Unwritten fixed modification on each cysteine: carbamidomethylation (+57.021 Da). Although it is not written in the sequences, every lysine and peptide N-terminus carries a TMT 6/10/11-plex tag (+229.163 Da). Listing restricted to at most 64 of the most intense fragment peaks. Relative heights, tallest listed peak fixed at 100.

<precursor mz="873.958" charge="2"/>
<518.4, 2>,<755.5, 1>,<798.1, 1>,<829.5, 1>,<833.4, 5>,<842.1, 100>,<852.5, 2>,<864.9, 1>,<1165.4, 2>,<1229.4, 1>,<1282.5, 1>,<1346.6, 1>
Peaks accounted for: b3 at 518.4 | b10 at 1346.6
Best hit: SSNPMM(ox)VLQLPER (tentative); SSNPM(ox)MVLQLPER (tentative)
Protein's organism: Homo sapiens; Precursor neutral mass: 1745.901 Da

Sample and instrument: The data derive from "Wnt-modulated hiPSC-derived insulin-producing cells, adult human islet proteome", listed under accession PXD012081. Taxonomy: Homo sapiens. Sample details: run type: fraction series; material: hiPSC-derived pancreatic endocrine cells and adult pancreatic islets (mixed in TMT pool); extract: basic pH reversed-phase peptide fraction. Digested with trypsin. Fragment spectra were generated by CID and measured on Orbitrap Fusion. Fragment masses are of low resolution, good to about 0.5 m/z.